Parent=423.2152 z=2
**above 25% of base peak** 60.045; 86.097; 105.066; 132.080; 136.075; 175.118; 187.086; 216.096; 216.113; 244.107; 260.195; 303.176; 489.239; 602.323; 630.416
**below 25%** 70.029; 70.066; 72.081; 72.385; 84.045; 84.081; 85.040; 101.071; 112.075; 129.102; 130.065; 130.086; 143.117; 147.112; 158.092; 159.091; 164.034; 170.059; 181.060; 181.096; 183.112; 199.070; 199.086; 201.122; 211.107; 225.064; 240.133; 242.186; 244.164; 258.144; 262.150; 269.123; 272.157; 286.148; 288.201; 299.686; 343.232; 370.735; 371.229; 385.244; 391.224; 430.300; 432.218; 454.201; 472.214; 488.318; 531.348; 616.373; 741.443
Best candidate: GWIGEQR
Match confidence: 0.99
Modified residues: none
Calculated mass: 844.4192 Da
Neutral mass: 844.416 Da
Residues whose order the peaks leave open: G1-W2
Fragment annotation: y1 at 175.12; y2 at 303.18; y3 at 432.22; y4 at 489.24; y5 at 602.32; b2 at 244.11; y1-NH3 at 158.09; y2-NH3 at 286.15; y4-NH3 at 472.21; a2 at 216.11; immonium E-H2O at 84.05; immonium L/I at 86.10; immonium Q at 101.07; immonium W at 159.09

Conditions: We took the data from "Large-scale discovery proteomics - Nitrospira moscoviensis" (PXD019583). The analysed material came from Nitrospira moscoviensis. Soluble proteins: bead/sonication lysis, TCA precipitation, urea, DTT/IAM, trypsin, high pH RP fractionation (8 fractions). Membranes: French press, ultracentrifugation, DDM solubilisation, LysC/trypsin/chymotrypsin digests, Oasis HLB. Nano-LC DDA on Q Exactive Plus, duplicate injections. For digestion, trypsin was used.